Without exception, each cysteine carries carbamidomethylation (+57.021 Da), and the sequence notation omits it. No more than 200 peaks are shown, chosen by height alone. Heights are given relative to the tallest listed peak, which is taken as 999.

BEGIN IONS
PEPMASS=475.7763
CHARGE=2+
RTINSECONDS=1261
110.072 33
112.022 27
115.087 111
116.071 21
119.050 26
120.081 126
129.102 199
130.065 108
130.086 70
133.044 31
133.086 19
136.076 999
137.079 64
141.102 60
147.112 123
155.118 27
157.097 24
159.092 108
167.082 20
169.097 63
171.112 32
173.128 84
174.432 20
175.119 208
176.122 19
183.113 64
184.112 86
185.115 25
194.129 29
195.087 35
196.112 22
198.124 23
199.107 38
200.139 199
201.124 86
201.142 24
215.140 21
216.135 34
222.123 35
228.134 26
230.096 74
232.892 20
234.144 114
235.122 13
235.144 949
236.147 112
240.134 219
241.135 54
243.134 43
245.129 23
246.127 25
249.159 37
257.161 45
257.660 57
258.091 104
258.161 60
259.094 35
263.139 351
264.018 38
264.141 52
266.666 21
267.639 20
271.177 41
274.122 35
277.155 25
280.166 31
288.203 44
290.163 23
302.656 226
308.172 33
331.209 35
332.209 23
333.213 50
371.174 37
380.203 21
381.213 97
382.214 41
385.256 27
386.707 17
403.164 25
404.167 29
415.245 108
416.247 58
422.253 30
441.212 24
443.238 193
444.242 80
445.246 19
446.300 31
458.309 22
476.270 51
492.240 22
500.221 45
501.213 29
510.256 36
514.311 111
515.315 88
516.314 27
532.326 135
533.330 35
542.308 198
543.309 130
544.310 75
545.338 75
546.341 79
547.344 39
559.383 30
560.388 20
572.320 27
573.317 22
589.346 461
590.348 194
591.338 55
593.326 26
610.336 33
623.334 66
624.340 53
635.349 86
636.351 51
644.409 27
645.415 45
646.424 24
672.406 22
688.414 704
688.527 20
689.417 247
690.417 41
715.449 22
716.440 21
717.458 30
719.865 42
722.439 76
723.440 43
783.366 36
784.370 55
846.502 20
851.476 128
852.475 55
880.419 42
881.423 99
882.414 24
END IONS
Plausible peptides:
* VYVGPFIR [85%]
* VYVGPFLR [15%]
Modifications: none
Formula: C47H71N11O10
Theoretical neutral mass: 949.5385 Da
Intensity explained: 47%
Neutral mass: 949.538 Da
Residues whose order the peaks leave open: P5-F6
Identified fragments (best match): imm(F) at 120.08; internal VG-CO at 129.10; imm(Y) at 136.08; imm(Y) isotope at 137.08; internal VG at 157.10; y1 at 175.12; y1 isotope at 176.12; a2 at 235.14; a2 isotope at 236.15; b2-H2O at 245.13; b2 at 263.14; b2 isotope at 264.14; y4^2 at 266.67; y2-NH3 at 271.18; y2 at 288.20; y4-H2O at 514.31; y4 at 532.33; y4 isotope at 533.33; y5-NH3 at 572.32; y5 at 589.35; y5 isotope at 590.35; y6 at 688.41; y6 isotope at 689.42; y6 2nd isotope at 690.42; y7 at 851.48; y7 isotope at 852.48

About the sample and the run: Material from Brachypodium distachyon was analysed. Co-IP eluates run briefly on 12.5% SDS-PAGE, excised as single band, reduced, alkylated, in-gel trypsin digested; nanoLC on C18 PepMap 25 cm, 30 min gradient; Q Exactive HF-X top-15 DDA with HCD. Sample details: material: leaf; health: healthy; extract: co-immunoprecipitation eluate, in-gel trypsin digest. The enzyme used for digestion was trypsin. Ion dissociation was performed by HCD.